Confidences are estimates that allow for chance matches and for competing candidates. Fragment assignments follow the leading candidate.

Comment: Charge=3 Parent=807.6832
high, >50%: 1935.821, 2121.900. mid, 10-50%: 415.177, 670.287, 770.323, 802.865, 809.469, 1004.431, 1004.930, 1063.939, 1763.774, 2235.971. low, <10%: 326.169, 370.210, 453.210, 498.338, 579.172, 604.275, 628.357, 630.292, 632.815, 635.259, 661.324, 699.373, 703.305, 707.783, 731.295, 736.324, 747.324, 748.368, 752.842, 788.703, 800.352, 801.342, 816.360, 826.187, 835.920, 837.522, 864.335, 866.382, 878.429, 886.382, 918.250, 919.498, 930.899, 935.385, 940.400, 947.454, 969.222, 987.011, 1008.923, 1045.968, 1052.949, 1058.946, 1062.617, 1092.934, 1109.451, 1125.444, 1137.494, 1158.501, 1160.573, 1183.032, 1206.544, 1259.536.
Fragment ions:
415.18  b4
635.26  y5
703.31  y11(2+)
752.84  y12(2+)
930.90  y15-18(2+)
1763.77  y14
1935.82  y16
2121.90  y18
Rank 1: DALDAGDC(+57.02)VVAEWRPMNMHSF, good, 85%
Modifications: carbamidomethylation on C8
Formula: C103H153N29O33S3
Monoisotopic mass: 2420.0348 Da
Backbone bonds with an ion: 7 of 20
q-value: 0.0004
Specificity: one end was not made by the enzyme

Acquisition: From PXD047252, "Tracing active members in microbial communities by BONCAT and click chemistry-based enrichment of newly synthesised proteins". Organisms in this study: Saccharomyces cerevisiae and Escherichia coli str. K-12 substr. W3110. Sample details: extract: newly synthesised protein eluate (amino acid-blocked streptavidin beads). Enzymatic digestion was performed using trypsin. Instrument for these spectra: Bruker Daltonics timsTOF series.